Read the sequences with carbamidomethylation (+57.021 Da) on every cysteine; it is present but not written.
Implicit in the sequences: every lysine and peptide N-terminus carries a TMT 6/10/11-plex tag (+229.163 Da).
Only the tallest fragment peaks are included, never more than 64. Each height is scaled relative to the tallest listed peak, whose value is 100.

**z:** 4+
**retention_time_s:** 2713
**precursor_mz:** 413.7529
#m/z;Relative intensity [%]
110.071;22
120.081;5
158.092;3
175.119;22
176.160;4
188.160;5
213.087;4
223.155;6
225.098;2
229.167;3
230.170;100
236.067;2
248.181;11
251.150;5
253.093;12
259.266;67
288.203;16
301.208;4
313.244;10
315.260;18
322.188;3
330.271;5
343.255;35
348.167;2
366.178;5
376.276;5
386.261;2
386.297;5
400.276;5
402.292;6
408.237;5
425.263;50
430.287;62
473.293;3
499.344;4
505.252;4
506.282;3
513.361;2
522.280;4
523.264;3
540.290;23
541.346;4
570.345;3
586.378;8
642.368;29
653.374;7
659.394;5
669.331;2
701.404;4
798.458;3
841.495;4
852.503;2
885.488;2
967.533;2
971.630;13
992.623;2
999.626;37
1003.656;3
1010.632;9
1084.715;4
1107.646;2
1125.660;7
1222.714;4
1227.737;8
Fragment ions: 175.12 is y(1) +R, 288.20 is y(2) +I, 425.26 is y(3) +H, 540.29 is y(4) +N[Deamidated], 653.37 is y(5) +L, 1010.63 is y(6) +K, 1125.66 is y(7) +D, 1222.71 is y(8) +P, 343.26 is b(1) +I, 430.29 is b(2) +S, 642.37 is b(4) +PD, 999.63 is b(5) +K, 1227.74 is b(7) +LN[Deamidated], 158.09 is y(1)-NH3, 522.28 is y(4)-H2O, 523.26 is y(4)-NH3, 1107.65 is y(7)-H2O, 315.26 is a(1), 402.29 is a(2), 499.34 is a(3), 971.63 is a(5), 213.09 is int(PD), 223.16 is int(HI-CO), 225.10 is int(N[Deamidated]H-CO), 251.15 is int(HI), 253.09 is int(N[Deamidated]H), 366.18 is int(LN[Deamidated]H), 473.29 is int(DK), 570.35 is int(PDK), 586.38 is int(DKL), 701.40 is int(DKLN[Deamidated]), 798.46 is int(PDKLN[Deamidated]), 110.07 is immonium H, 230.17 is tag ion
Leading candidate: ISPDKLN[Deamidated]HIR 99%
Modified residues: deamidation on N7 | Elemental formula: C68[13C]8H128N18[15N]2O20 | Mass error: +0.1 ppm | Explained intensity: 75% | Bond coverage: 9 of 9 | Protein match: Putative pyruvate, phosphate dikinase regulatory protein (yqfL, P54470) | Location: 199-208 | Stretches of unproven order: none

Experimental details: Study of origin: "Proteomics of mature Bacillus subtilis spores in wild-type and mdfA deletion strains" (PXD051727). Origin (species): Bacillus subtilis PY79. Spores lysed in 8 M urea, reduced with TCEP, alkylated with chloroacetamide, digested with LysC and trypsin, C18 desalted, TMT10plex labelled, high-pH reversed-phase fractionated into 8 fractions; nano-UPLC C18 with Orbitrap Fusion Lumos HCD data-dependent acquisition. Recorded for this sample: strain: PY79; material: mature spores; extract: high pH reversed-phase peptide fraction; fraction: 5. For digestion, trypsin was used.